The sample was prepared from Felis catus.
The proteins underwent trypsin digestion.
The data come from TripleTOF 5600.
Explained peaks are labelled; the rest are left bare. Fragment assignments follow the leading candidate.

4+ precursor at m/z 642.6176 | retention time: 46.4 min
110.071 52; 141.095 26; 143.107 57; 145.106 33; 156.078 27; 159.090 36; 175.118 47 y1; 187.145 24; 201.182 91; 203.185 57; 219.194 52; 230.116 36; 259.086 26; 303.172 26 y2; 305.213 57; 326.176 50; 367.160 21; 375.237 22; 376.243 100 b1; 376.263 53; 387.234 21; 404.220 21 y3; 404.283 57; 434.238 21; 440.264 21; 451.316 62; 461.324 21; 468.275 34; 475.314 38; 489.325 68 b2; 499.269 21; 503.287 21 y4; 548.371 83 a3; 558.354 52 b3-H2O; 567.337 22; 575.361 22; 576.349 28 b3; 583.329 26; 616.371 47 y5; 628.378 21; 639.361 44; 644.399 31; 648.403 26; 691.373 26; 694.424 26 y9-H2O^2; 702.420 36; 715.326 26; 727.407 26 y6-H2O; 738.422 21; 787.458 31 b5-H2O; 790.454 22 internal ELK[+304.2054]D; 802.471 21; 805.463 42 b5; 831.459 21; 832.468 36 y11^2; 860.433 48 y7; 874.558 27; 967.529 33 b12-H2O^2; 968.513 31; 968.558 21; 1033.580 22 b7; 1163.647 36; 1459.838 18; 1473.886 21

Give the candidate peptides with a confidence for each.
[+304.2054]-ALSTQVEELK[+304.2054]DELVTQR (confident, 99%)

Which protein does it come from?
Coiled-coil domain containing 186 (CCDC186, A0ABI7W2S1), residues 704 to 720.